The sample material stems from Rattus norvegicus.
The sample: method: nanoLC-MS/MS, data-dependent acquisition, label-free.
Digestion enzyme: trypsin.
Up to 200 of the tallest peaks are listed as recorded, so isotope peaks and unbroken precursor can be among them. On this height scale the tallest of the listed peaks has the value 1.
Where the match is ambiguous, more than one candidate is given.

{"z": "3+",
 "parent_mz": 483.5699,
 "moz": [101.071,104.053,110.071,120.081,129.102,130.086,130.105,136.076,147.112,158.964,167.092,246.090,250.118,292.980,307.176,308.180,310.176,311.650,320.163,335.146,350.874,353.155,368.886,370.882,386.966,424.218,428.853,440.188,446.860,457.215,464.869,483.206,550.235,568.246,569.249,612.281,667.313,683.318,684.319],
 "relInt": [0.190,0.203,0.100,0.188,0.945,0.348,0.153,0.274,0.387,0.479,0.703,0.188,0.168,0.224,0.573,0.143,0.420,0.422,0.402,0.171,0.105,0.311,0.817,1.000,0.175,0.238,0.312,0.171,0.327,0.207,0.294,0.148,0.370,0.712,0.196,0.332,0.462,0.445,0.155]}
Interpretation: [Carbamidomethyl]-SAHSQVVAGMNYK
Conf.: likely
Fragment ions:
* 101.071 = immonium Q
* 104.053 = immonium M
* 110.071 = immonium H
* 129.102 = y1-H2O
* 130.086 = y1-NH3
* 130.105 = y1-H2O iso1
* 136.076 = immonium Y
* 147.112 = y1
* 310.176 = y2
* 335.146 = b3-H2O
* 353.155 = b3
* 424.218 = y3
* 440.188 = b4
* 550.235 = b5-H2O
* 568.246 = b5
* 569.249 = b5 iso1
* 612.281 = y5
* 667.313 = b6
* 683.318 = y6
* 684.319 = y6 iso1